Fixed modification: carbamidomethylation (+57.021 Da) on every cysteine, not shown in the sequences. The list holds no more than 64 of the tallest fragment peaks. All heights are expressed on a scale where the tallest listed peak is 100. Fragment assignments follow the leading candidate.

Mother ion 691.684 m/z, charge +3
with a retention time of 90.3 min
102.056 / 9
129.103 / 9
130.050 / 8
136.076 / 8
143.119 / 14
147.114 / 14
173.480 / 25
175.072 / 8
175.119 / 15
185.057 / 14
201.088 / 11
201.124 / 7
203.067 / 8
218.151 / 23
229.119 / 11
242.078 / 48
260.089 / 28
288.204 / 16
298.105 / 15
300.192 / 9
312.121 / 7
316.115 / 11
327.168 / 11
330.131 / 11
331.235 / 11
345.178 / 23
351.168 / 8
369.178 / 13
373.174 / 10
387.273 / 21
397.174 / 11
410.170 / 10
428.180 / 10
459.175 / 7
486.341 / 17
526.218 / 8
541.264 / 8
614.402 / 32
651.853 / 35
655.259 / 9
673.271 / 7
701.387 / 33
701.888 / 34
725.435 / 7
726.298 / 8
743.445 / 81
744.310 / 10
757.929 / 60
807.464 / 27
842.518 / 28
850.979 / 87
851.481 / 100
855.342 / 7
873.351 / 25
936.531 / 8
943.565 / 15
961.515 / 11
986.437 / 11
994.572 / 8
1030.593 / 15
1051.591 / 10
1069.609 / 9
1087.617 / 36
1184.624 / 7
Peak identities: y6 = 743.445, y10 = 1087.617, y5 = 614.402, y7 = 842.518, b8 = 873.351, internal GSTV = 345.178, y3 = 387.273, y4 = 486.341, y2 = 288.204, b3-H2O = 298.105, y8 = 943.565, y1 = 175.119, y9 = 1030.593, b3 = 316.115, b9 = 986.437, b4-H2O = 397.174, internal EEA = 330.131, b7 = 744.310, y10-H2O = 1069.609, a1 = 102.056, b6-H2O = 655.259, b5-H2O = 526.218, b7-H2O = 726.298, y6-H2O = 725.435, internal EEA-H2O = 312.121, internal EEAE = 459.175, b8-H2O = 855.342, b6 = 673.271
Likeliest peptide: EGEVEEAEIGSTVEQVVLR
Conf.: 99%
Modified residues: none; Elemental formula: C87H145N23O35; Explained intensity: 39%; Species: Nitratidesulfovibrio vulgaris
Probably mixed in: DSGISVIVGQRPGGANYALAK, charge 3, m/z 691.71; its peaks: y1 = 147.114, b2 = 203.067, y2 = 218.151, b3 = 260.089, y3 = 331.235, b4 = 373.174, y10 = 961.515

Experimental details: The sample material stems from Nitratidesulfovibrio vulgaris str. Hildenborough. Experimental condition: strain: Hildenborough DSM 644; material: whole cell pellet; treatment: no sulfamethoxazole; dose: 0 µM; medium: hydrogen, acetate, sulfate; time: day 31, late stationary phase; extract: tryptic digest of crude extract. Enzyme used for proteolysis: trypsin. MS instrument: Orbitrap Fusion | fragmentation: HCD.